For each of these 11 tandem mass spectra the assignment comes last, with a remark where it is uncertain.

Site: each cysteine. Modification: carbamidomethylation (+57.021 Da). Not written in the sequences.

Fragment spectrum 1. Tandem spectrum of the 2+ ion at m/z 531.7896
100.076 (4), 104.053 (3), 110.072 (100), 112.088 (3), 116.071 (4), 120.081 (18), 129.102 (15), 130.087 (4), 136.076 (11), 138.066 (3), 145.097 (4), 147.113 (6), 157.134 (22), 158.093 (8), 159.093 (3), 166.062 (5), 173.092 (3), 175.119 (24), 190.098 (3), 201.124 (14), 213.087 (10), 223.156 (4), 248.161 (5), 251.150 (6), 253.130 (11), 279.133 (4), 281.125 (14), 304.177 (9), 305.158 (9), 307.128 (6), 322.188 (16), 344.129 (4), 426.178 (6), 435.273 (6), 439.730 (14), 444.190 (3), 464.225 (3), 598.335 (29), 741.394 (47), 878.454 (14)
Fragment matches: y1 = 175.119, y3 = 435.273, y4 = 598.335, y6 = 878.454, y6(2+) = 439.730, b3 = 322.188, b6 = 741.394, y1-NH3 = 158.093, y2-NH3 = 305.158, b3-H2O = 304.177, a2 = 157.134, internal IH-CO = 223.156, internal IH = 251.150, internal HE[Methyl]-CO = 253.130, internal E[Methyl]Y-CO = 279.133, internal HE[Methyl] = 281.125, internal E[Methyl]Y = 307.128, internal HE[Methyl]Y-H2O = 426.178, internal HE[Methyl]Y = 444.190, imm H = 110.072, imm R-NH3 = 112.088, imm F = 120.081, imm Y = 136.076
Putative peptide: AIHE[Methyl]YLFR
Posterior probability: 0.90
Protein's organism: Neurospora crassa
Order not fixed by the main ion series: A1-I2

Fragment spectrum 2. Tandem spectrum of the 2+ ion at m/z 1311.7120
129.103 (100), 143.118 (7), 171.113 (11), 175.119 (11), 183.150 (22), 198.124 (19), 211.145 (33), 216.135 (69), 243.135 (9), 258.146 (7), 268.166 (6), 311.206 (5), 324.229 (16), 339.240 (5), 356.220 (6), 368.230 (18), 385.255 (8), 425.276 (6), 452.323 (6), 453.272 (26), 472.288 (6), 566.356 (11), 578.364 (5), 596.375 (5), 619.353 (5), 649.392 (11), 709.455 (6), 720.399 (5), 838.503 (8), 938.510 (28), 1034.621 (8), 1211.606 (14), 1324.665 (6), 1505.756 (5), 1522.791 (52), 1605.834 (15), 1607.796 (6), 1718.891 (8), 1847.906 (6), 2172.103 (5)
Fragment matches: y1 = 175.119, y3 = 385.255, y4 = 472.288, y5 = 619.353, y6 = 720.399, y8 = 938.510, y11 = 1211.606, y14 = 1522.791, b2 = 171.113, b3 = 258.146, b6 = 596.375, b7 = 709.455, b8 = 838.503, y14-NH3 = 1505.756, y15-CH4SO = 1605.834, b4-H2O = 368.230, b6-H2O = 578.364, b10-CH4SO = 1034.621, a2 = 143.118, internal PLL = 324.229, internal KPL = 339.240, internal LLE = 356.220, internal KPLL = 452.323, internal PLLE = 453.272, internal PLLEL = 566.356
Putative peptide: GLSKPLLELM[Oxidation]PTLGTDAFTFSPIR selected as M+2
Posterior probability: 0.99
Protein's organism: Neurospora crassa
Order not fixed by the main ion series: G1-L2, K4-L6, L9-M10, P11-L13, G14-D16, A17-F18, P22-I23

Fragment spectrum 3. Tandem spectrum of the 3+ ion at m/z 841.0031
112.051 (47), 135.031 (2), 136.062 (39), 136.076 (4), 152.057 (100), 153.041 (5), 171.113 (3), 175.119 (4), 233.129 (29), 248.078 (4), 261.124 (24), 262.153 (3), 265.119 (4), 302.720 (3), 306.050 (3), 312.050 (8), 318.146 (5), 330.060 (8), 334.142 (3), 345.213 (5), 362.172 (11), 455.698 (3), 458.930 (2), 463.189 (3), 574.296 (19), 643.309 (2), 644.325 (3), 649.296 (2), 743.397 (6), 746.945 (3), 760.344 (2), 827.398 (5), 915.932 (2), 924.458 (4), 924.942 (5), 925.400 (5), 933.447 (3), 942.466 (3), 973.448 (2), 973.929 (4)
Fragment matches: y1 = 175.119, y2 = 262.153, y5 = 574.296, y8(2+) = 463.189, b2 = 261.124, b3 = 362.172, b6 = 643.309, y8-H3PO4 = 827.398, a2 = 233.129, imm Y = 136.076
Putative peptide: PYTPPSHRS[Phospho]PASS[Phospho]APSS[Phospho]PSQSR
Posterior probability: 0.30
Could also be: PYTPPSHRS[Phospho]PAS[Phospho]SAPSS[Phospho]PSQSR (0.15); PYTPPSHRSPAS[Phospho]S[Phospho]APSS[Phospho]PSQSR (0.10); PYTPPSHRS[Phospho]PASS[Phospho]APS[Phospho]SPSQSR (0.05); anything else (0.40)

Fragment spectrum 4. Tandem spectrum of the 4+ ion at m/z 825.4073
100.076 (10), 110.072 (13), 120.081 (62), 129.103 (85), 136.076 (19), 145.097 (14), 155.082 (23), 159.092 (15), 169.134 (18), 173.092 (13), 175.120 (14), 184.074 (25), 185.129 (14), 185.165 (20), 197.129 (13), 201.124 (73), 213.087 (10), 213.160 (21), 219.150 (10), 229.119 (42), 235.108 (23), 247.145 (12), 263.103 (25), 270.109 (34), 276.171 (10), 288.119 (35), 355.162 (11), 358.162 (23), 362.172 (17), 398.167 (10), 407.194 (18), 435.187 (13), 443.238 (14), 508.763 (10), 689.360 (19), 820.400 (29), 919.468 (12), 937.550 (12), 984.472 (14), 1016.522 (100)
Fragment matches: y1 = 175.120, y6 = 689.360, y7 = 820.400, y8 = 919.468, y9 = 1016.522, y9(2+) = 508.763, b2 = 173.092, b3 = 288.119, b4 = 435.187, b2-H2O = 155.082, b3-H2O = 270.109, a2 = 145.097, a4 = 407.194, internal PV-CO = 169.134, internal LA = 185.129, internal VL-CO = 185.165, internal PV = 197.129, internal N[Deamidated]P = 213.087, internal VL = 213.160, internal FV-CO = 219.150, internal DF-CO = 235.108, internal FV = 247.145, internal DF = 263.103, internal FK = 276.171, internal PDAA = 355.162, internal DFV = 362.172, imm F = 120.081, imm Y = 136.076, imm W = 159.092
Putative peptide: ATDFVLAN[Deamidated]PDAAWKEYVDFKPVMGTELNR
Posterior probability: 0.55
Could also be: ATDFVLANPDAAWKEYVDFKPVMGTELNR selected as M+1 (0.35)
Protein's organism: Neurospora crassa

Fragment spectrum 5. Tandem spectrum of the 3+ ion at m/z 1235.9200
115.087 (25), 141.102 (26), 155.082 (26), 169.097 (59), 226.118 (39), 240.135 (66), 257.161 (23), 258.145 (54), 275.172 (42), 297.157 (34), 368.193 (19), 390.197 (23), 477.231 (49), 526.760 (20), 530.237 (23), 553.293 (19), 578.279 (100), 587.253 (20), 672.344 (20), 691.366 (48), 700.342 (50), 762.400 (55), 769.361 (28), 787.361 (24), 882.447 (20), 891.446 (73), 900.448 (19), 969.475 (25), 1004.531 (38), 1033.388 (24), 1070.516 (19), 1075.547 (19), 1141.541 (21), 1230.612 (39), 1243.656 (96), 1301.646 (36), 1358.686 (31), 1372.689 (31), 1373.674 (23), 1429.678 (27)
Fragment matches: y2 = 275.172, y3 = 390.197, y4 = 477.231, y5 = 578.279, y6 = 691.366, y7 = 762.400, y8 = 891.446, y9 = 1004.531, y10 = 1075.547, y12 = 1243.656, y13 = 1358.686, b5 = 530.237, b6 = 587.253, b7 = 700.342, b8 = 787.361, b9 = 900.448, b13 = 1230.612, b14 = 1301.646, b15 = 1372.689, y2-H2O = 257.161, y2-NH3 = 258.145, b8-H2O = 769.361, b9-H2O = 882.447, b10-H2O = 969.475, b11-H2O = 1070.516, a7 = 672.344, internal PA-CO = 141.102, internal GP = 155.082, internal PA = 169.097, internal AGP = 226.118, internal PAA = 240.135, internal AAGP = 297.157
Putative peptide: YASHAGISLSTAAAAGPAAGGGGGMMMDPAAIEALTSDQK selected as M+1
Posterior probability: 0.90
Protein's organism: Neurospora crassa
Order not fixed by the main ion series: Y1-A5, S10-A13, G16-M27, P29-A30, Q39-K40

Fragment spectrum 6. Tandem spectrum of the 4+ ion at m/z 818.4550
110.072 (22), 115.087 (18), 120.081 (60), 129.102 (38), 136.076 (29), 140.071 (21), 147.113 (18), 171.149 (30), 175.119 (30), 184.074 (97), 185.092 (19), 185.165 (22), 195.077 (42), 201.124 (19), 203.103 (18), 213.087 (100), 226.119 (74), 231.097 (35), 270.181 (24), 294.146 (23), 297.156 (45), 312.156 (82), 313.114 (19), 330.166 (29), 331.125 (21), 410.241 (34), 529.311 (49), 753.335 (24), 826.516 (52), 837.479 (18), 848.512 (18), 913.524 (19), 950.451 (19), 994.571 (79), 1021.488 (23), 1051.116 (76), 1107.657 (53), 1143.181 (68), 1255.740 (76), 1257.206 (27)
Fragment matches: y1 = 175.119, y5 = 529.311, y8 = 826.516, y15(2+) = 848.512, y17(2+) = 994.571, y18(2+) = 1051.116, y19(2+) = 1107.657, y20(2+) = 1143.181, y22(2+) = 1255.740, y22(3+) = 837.479, b2 = 231.097, b3 = 330.166, b2-H2O = 213.087, b3-H2O = 312.156, a2 = 203.103, internal TV = 201.124, internal PQ = 226.119, internal PQA = 297.156, internal GDGT = 331.125, internal PQAL = 410.241, imm F = 120.081, imm Y = 136.076
Putative peptide: ETVVGDGTPQALIYELLRPFKDALLPVGTR selected as M+2
Posterior probability: 0.90
Protein's organism: Neurospora crassa
Order not fixed by the main ion series: E1-T2, V4-T8, P9-Q10, Y14-E15, L16-D22, A23-L25, P26-T29

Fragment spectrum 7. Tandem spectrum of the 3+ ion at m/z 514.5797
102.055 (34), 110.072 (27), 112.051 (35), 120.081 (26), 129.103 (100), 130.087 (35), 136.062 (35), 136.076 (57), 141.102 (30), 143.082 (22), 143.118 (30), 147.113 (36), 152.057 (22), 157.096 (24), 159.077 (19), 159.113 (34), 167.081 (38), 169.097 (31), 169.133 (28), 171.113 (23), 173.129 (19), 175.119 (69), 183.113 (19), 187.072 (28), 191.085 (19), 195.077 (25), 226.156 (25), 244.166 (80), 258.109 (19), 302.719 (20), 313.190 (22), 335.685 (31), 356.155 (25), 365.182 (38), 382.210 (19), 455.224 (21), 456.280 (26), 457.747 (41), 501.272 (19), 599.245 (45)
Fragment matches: y1 = 147.113, y2 = 244.166, y5 = 599.245, b2 = 157.096, y1-NH3 = 130.087, y2-H2O = 226.156, y3-H3PO4 = 313.190, y5-H3PO4 = 501.272, b5-H2O = 455.224, a2 = 129.103, internal GEA = 258.109, imm E = 102.055
Putative peptide: VGTNTIGEAVTSS[Phospho]PK selected as M+1
Posterior probability: 0.55
Could also be: VGTNTIGEAVT[Phospho]SSPK selected as M+1 (0.15); VGTNTIGEAVTS[Phospho]SPK selected as M+1 (0.05); anything else (0.25)

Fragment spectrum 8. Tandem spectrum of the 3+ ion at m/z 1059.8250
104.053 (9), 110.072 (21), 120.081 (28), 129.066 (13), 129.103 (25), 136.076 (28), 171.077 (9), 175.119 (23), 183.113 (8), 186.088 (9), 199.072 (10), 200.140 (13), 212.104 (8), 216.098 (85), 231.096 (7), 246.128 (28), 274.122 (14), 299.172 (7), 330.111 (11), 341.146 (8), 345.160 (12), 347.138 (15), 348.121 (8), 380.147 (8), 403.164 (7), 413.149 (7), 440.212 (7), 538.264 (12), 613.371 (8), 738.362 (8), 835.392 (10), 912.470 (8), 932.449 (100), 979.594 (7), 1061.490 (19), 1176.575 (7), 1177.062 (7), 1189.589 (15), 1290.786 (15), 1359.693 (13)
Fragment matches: y1 = 175.119, y4 = 538.264, y7 = 835.392, y8 = 932.449, y9 = 1061.490, y10 = 1189.589, y12 = 1359.693, y20(2+) = 1176.575, b2 = 216.098, b3 = 347.138, b2-NH3 = 199.072, b3-NH3 = 330.111, internal AN = 186.088, internal ANL = 299.172, internal MTD = 348.121, internal TDY = 380.147, internal CEL = 403.164, imm M = 104.053, imm Y = 136.076
Putative peptide: TNMTDYVANLYCELEGLKEPPAEYAER selected as M+1
Posterior probability: 0.80
Could also be: TNMTDYVAN[Deamidated]LYCELEGLKEPPAEYAER (0.10)
Protein's organism: Neurospora crassa

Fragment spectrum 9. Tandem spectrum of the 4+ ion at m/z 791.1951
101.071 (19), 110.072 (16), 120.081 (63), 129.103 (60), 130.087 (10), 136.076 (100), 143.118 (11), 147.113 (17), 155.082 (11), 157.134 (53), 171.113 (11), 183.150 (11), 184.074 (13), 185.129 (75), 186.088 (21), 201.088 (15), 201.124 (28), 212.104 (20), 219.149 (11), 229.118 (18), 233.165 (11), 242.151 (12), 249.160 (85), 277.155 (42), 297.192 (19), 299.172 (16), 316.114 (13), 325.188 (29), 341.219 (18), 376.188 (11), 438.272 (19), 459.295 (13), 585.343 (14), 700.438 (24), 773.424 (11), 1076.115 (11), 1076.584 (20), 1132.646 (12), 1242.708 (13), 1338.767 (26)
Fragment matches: y1 = 147.113, y4 = 459.295, y7 = 700.438, y13 = 1338.767, y21(2+) = 1076.115, y22(2+) = 1132.646, b2 = 185.129, y1-H2O = 129.103, y1-NH3 = 130.087, a2 = 157.134, internal ALG = 242.151, internal LGQ = 299.172, internal AED = 316.114, internal VGAL = 341.219, imm Q = 101.071
Putative peptide: IALGQAEDVLAEVAGEKKPELEAVGALAQLK selected as M+1
Posterior probability: 0.60
Could also be: anything else (0.40)

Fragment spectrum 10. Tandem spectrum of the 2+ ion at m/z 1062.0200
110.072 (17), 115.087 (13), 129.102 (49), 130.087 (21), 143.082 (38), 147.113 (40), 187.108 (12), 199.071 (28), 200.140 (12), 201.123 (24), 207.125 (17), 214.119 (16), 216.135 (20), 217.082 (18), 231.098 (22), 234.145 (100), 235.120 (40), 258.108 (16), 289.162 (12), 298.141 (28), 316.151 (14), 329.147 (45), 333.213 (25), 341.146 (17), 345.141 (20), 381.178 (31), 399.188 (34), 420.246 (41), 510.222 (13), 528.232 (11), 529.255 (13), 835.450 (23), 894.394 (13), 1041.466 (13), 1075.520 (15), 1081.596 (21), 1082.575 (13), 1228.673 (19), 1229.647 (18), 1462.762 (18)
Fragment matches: y1 = 147.113, y2 = 234.145, y3 = 333.213, y4 = 420.246, y8 = 835.450, y10 = 1081.596, y13 = 1462.762, b2 = 217.082, b3 = 316.151, b8 = 894.394, b9 = 1041.466, y1-H2O = 129.102, y1-NH3 = 130.087, y2-H2O = 216.135, b2-H2O = 199.071, b3-H2O = 298.141, b4-H2O = 399.188, b5-H2O = 528.232, internal SV = 187.108, internal VT = 201.123, internal PH-CO = 207.125, internal TE = 231.098, internal PH = 235.120, internal ENP = 341.146, internal TEN = 345.141, internal PHFF = 529.255, imm H = 110.072
Putative peptide: ESVTENPHFFVSTNLSVSK selected as M+1
Posterior probability: 0.98
Protein's organism: Neurospora crassa
Order not fixed by the main ion series: E1-S2, T4-N6, P7-H8, F10-V11, S12-L15

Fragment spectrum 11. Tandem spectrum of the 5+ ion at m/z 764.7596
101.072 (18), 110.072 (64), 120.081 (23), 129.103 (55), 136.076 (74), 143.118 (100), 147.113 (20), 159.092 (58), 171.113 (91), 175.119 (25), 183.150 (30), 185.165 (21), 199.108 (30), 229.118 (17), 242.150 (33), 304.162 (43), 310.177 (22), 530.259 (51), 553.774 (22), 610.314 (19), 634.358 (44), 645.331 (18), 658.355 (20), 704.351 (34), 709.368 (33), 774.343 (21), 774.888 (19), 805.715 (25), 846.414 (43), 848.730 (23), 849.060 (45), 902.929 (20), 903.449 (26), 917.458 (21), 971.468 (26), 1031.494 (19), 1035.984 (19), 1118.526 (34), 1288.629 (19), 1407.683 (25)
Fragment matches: y1 = 175.119, y2 = 304.162, y4 = 530.259, y5 = 658.355, y7 = 846.414, y8 = 917.458, y9 = 1031.494, y10 = 1118.526, y12 = 1288.629, y17(2+) = 902.929, y18(2+) = 971.468, y22(3+) = 805.715, y23(3+) = 848.730, b2 = 171.113, b3 = 242.150, b19(2+) = 1035.984, a2 = 143.118, internal VE = 229.118, imm H = 110.072, imm Y = 136.076, imm W = 159.092, y23(3+) 13C = 849.060
Putative peptide: AVANWNDYGALVEACIEHGEAMKGISNAGMKPEER selected as M+2
Posterior probability: 0.50
Could also be: AVANWN[Deamidated]DYGALVEACIEHGEAMKGISNAGMKPEER selected as M+1 (0.20); AVAN[Deamidated]WNDYGALVEACIEHGEAMKGISNAGMKPEER selected as M+1 (0.20)
Protein's organism: Neurospora crassa

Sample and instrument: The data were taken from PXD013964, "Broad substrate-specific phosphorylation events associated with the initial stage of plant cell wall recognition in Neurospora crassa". The sample was sourced from Neurospora crassa. Cleaved with trypsin. Mass spectrometer: Q Exactive.